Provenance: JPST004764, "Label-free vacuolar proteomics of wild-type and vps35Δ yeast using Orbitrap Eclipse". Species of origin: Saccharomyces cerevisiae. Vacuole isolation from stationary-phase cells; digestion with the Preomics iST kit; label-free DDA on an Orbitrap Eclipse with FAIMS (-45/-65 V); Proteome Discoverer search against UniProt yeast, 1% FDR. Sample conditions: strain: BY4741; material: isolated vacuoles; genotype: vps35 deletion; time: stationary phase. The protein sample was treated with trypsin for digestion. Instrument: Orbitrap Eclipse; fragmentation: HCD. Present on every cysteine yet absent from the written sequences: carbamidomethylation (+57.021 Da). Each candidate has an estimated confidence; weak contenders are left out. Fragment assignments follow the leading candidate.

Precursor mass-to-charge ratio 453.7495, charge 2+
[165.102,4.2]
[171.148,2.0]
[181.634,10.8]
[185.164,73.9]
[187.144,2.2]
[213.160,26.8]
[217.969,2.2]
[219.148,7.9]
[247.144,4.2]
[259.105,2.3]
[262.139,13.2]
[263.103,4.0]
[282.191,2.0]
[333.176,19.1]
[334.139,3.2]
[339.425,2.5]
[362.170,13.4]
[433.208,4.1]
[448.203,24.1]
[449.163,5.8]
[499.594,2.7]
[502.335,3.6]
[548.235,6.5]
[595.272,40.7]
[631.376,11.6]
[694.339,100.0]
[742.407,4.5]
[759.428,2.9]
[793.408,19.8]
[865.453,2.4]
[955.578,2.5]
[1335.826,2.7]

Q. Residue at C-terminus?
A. K (lysine).

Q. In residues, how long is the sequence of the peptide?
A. The peptide is 8 residues long.

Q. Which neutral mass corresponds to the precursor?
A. Neutral mass: 905.484 Da; formula: (m/z − 1.00728) × 2.

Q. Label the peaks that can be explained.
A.
  262.139 y2
  333.176 y3
  448.203 y4
  595.272 y5
  694.339 y6
  793.408 y7
  213.160 b2
  185.164 a2
  219.148 int VF-CO
  247.144 int VF
  263.103 int FD
  334.139 int FDA
  362.170 int VFD
  433.208 int VFDA
  449.163 int FDAD

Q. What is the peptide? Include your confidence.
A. LVVFDADK
Conf.: 0.99

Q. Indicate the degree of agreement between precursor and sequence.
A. Calc. m/z 453.7502, error -1.5 ppm.

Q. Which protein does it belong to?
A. Protein disulfide-isomerase MPD1 (MPD1, Q12404), residues 247 to 254.

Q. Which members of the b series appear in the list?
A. b2.

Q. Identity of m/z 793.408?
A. The peak at m/z 793.408 is assigned to y7, which represents the last 7 residues (VVFDADK), charge 1+.